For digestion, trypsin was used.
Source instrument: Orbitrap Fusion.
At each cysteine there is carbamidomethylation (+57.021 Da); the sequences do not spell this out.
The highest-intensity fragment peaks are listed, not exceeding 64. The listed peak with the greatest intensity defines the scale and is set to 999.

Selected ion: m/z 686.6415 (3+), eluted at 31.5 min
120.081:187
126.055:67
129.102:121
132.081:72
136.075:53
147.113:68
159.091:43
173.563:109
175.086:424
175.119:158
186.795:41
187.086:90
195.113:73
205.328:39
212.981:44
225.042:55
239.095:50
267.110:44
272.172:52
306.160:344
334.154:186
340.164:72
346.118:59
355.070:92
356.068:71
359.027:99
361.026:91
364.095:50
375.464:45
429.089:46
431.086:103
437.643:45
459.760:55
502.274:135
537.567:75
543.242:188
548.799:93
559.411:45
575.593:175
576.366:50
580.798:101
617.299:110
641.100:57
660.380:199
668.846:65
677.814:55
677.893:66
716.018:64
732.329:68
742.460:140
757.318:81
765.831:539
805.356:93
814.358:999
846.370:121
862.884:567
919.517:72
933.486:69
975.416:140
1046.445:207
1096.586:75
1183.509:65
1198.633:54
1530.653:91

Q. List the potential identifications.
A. FWPPPSYHAENDDNVNR 0.99

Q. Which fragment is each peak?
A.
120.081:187 [immonium F]
126.055:67 [unknown]
129.102:121 [unknown]
132.081:72 [unknown]
136.075:53 [immonium Y]
147.113:68 [unknown]
159.091:43 [immonium W]
173.563:109 [unknown]
175.086:424 [unknown]
175.119:158 [y_1]
186.795:41 [unknown]
187.086:90 [unknown]
195.113:73 [internal PP]
205.328:39 [unknown]
212.981:44 [unknown]
225.042:55 [unknown]
239.095:50 [unknown]
267.110:44 [unknown]
272.172:52 [unknown]
306.160:344 [a_2]
334.154:186 [b_2]
340.164:72 [unknown]
346.118:59 [unknown]
355.070:92 [unknown]
356.068:71 [unknown]
359.027:99 [unknown]
361.026:91 [unknown]
364.095:50 [unknown]
375.464:45 [unknown]
429.089:46 [unknown]
431.086:103 [unknown]
437.643:45 [unknown]
459.760:55 [unknown]
502.274:135 [y_4]
537.567:75 [unknown]
543.242:188 [y_14^3+]
548.799:93 [unknown]
559.411:45 [unknown]
575.593:175 [y_15^3+]
576.366:50 [unknown]
580.798:101 [unknown]
617.299:110 [y_5]
641.100:57 [unknown]
660.380:199 [unknown]
668.846:65 [unknown]
677.814:55 [unknown]
677.893:66 [unknown]
716.018:64 [unknown]
732.329:68 [y_6]
742.460:140 [unknown]
757.318:81 [y_13-NH3^2+]
765.831:539 [y_13^2+]
805.356:93 [y_14-H2O^2+]
814.358:999 [y_14^2+]
846.370:121 [y_7]
862.884:567 [y_15^2+]
919.517:72 [unknown]
933.486:69 [unknown]
975.416:140 [y_8]
1046.445:207 [y_9]
1096.586:75 [unknown]
1183.509:65 [y_10]
1198.633:54 [unknown]
1530.653:91 [y_13]